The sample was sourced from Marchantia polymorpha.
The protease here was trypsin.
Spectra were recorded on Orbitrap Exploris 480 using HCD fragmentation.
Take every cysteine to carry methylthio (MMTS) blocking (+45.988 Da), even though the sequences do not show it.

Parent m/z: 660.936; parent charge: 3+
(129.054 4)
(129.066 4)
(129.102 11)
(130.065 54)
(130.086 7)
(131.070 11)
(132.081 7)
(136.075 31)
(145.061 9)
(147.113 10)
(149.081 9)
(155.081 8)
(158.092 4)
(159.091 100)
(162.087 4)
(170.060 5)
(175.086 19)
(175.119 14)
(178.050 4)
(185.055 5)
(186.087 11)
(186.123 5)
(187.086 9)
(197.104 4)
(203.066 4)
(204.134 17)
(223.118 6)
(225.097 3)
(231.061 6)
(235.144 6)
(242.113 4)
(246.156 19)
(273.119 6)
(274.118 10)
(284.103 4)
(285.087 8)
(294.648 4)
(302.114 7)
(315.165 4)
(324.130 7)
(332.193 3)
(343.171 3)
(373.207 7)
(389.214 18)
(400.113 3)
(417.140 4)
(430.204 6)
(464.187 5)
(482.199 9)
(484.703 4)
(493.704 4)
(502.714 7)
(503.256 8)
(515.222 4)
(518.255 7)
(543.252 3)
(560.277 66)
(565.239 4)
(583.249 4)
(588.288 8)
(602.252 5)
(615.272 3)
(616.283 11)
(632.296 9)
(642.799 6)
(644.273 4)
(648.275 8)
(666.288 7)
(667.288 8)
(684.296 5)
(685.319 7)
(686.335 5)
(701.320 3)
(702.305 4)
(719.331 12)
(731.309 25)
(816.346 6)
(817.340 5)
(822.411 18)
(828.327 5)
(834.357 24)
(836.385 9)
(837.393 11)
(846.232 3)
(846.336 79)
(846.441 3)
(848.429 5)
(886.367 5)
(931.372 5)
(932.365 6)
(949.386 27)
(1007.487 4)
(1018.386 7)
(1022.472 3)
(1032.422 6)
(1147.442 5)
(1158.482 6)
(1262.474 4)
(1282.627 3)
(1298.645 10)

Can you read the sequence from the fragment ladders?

The precursor sits at m/z 660.936 with charge 3+, so the neutral mass is 1979.786 Da.

y ions, from the C-terminus, starting at water plus a proton (19.018):
y1 147.113: +128.095 = K
y2 204.134: +57.021 = G
y3 332.193: +128.059 = Q
y4 389.214: +57.021 = G
y5 518.255: +129.041 = E
y6 632.296: +114.041 = N
y7 719.331: +87.035 = S
y8 834.357: +115.026 = D
y9 949.386: +115.029 = D
MH+ exceeds the last y ion by 1031.41, corresponding to a gap, not read here

b series, N-terminal residue first, counted from a proton (1.007):
b(n) 343.171: +342.164 = tentatively R + W, order unknown
b(n) 430.204: +87.033 = S
b(n) 616.283: +186.079 = W
b(n) 731.309: +115.026 = D
b(n) 846.336: +115.027 = D
b(n) 1032.422: +186.086 = W
b(n) 1147.442: +115.020 = D
b(n) 1262.474: +115.032 = D

These singly charged ions give only part of the sequence: <gap 342.164>SWDDWDDSNEGQGK.

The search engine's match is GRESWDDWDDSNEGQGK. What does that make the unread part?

342.164 Da is GRE, whose residues add up to 342.165.
Peptide mass: 1979.788 Da (calculated).

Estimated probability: 99%
Matched peaks: 129.102 = y1-H2O, 130.086 = y1-NH3, 147.113 = y1, 158.092 = int GQ-CO, 159.091 = imm. W, 185.055 = int DS-H2O, 186.087 = int GQ, 186.123 = y2-H2O, 197.104 = b2-NH3, 203.066 = int DS, 204.134 = y2, 231.061 = int DD, 274.118 = int SW, 302.114 = int WD, 315.165 = y3-NH3, 332.193 = y3, 343.171 = b3, 389.214 = y4, 417.140 = int WDD, 430.204 = b4, 518.255 = y5, 588.288 = a5, 615.272 = y6-NH3, 616.283 = b5, 632.296 = y6, 701.320 = y7-H2O, 702.305 = y7-NH3, 719.331 = y7, 731.309 = b6, 816.346 = y8-H2O, 828.327 = b7-H2O, 834.357 = y8, 846.336 = b7, 931.372 = y9-H2O, 932.365 = y9-NH3, 949.386 = y9, 1032.422 = b8, 1147.442 = b9, 1262.474 = b10